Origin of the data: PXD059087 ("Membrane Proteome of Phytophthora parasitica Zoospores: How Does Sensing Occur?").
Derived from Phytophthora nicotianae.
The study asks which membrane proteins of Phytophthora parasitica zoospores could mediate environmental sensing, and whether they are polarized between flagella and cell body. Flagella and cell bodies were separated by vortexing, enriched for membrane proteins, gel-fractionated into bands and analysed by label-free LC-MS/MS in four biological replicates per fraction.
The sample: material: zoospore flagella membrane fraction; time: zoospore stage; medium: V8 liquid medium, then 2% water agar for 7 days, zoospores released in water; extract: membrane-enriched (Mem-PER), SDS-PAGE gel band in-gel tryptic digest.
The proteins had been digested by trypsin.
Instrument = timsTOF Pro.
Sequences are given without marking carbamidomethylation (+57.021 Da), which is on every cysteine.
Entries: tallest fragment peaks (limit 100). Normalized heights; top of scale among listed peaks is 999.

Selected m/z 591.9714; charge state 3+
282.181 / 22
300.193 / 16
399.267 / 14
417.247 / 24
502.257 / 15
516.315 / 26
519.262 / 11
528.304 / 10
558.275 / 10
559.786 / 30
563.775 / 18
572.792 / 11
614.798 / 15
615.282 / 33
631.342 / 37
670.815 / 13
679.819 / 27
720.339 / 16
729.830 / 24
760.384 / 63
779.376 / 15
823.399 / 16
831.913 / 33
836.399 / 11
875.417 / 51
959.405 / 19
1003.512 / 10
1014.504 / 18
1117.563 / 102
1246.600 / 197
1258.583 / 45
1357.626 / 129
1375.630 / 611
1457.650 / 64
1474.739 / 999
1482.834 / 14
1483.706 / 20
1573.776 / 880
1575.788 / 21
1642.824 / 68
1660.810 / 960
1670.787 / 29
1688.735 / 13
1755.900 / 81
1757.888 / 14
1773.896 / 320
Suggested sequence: LSVVEENKDEDVIER
Conf.: high
Modified residues: none; Monoisotopic mass: 1772.8792 Da; Precursor mass error: +7.4 ppm; Matched intensity: 68%; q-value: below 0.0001; Protein match: NADH dehydrogenase 1 alpha subcomplex subunit 5 (AM587_10011165, W2G5D4); Location: 64-78; Species: Phytophthora nicotianae
Identified fragments:
* 417.247 = y3
* 516.315 = y4
* 631.342 = y5
* 760.384 = y6
* 875.417 = y7
* 1003.512 = y8
* 502.257 = y8++
* 1117.563 = y9
* 1246.600 = y10
* 1375.630 = y11
* 1573.776 = y13
* 1660.810 = y14
* 300.193 = b3
* 399.267 = b4
* 528.304 = b5
* 1014.504 = b9
* 1258.583 = b11
* 614.798 = y10-H2O++
* 615.282 = y10-NH3++
* 679.819 = y11-NH3++
* 282.181 = b3-H2O
* 563.775 = b10-NH3++
* 670.815 = b12-NH3++
* 1773.896 = prec